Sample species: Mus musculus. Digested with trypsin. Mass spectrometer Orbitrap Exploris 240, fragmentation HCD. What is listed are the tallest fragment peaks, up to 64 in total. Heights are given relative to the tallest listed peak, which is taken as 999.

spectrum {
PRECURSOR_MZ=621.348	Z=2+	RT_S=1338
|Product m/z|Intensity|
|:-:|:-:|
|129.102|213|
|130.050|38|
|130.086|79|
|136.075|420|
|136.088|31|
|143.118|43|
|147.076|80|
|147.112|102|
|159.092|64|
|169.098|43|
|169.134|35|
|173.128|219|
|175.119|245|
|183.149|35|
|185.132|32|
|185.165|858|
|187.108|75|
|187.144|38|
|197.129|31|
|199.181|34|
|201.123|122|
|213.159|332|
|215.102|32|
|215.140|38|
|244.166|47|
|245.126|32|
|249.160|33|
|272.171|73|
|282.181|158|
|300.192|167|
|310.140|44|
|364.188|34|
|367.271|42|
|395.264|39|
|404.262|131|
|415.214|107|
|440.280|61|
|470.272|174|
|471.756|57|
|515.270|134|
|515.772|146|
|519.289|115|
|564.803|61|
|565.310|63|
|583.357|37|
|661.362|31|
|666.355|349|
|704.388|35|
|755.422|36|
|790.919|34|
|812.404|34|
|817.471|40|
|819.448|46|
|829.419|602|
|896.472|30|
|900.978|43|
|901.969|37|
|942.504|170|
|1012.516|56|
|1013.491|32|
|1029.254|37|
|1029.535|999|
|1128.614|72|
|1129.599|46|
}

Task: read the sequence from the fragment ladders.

The 2+ precursor ion, m/z 621.348, has neutral mass 1240.681 Da.

With water plus a proton (19.018) as the starting point, the y ladder from the C-terminus reads:
y1 175.119: +156.101 = R
y3 404.262: +229.143 = possibly K + T
y4 519.289: +115.027 = D
y5 666.355: +147.066 = F
y6 829.419: +163.064 = Y
y7 942.504: +113.085 = L/I
y8 1029.535: +87.031 = S
y9 1128.614: +99.079 = V
Between the last y ion and the whole peptide (MH+): 113.07 = L/I

b ladder as read from the N-terminus, with a proton (1.007) as the base:
b2 213.159: +212.152 = possibly L/I + V
b3 300.192: +87.033 = S

Result: LVSLYFD<gap 229.143>R, incomplete where a mass is shown. L stands for leucine or isoleucine, which have the same mass.

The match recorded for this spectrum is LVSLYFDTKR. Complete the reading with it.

229.143 Da is TK, whose residues add up to 229.143.
The whole peptide comes to 1240.682 Da, against 1240.681 measured.

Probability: 99%
Interpreted peaks: 136.075 [Imm-Y], 169.098 [VS-H2O internal], 173.128 [SL-CO internal], 175.119 [y1], 185.165 [a2], 187.108 [VS internal], 201.123 [SL internal], 213.159 [b2], 282.181 [b3-H2O], 300.192 [b3], 364.188 [SLY internal], 395.264 [b4-H2O], 404.262 [y3], 415.214 [y6^2], 471.756 [y7^2], 515.270 [y8^2], 515.772 [y8^2 M+1], 519.289 [y4], 564.803 [y9^2], 666.355 [y5], 829.419 [y6], 942.504 [y7], 1012.516 [y8-NH3], 1029.535 [y8], 1128.614 [y9]